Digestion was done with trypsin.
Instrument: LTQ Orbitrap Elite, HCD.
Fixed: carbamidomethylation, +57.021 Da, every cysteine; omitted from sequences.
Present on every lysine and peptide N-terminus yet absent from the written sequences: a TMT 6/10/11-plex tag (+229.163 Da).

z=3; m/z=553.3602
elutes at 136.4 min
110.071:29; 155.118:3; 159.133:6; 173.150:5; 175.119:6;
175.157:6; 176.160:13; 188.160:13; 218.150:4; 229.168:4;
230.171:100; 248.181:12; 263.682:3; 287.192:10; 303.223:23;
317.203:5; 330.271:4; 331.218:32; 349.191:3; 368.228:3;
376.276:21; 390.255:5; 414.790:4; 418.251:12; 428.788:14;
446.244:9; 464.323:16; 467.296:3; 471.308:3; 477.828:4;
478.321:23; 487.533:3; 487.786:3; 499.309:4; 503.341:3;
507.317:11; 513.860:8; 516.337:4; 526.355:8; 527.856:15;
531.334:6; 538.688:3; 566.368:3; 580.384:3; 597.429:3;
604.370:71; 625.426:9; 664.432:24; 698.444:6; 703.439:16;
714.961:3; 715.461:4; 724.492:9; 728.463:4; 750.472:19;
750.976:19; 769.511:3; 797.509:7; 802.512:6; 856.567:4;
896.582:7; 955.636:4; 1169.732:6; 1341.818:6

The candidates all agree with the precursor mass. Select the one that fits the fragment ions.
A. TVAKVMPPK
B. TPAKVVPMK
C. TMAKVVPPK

(B)
Totals of matched b and y ions: 3 for A, 14 for B and 3 for C.

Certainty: secure
Explained peaks:
230.171  tag ion
303.223  a1
331.218  b1
376.276  y1
428.788  b4++
478.321  b5++
499.309  b3
507.317  y2
526.355  internal-PAK
527.856  b6++
580.384  y6++
604.370  y3
625.426  internal-PAKV
664.432  y8++
703.439  y4
724.492  internal-PAKVV
802.512  y5
856.567  b4
955.636  b5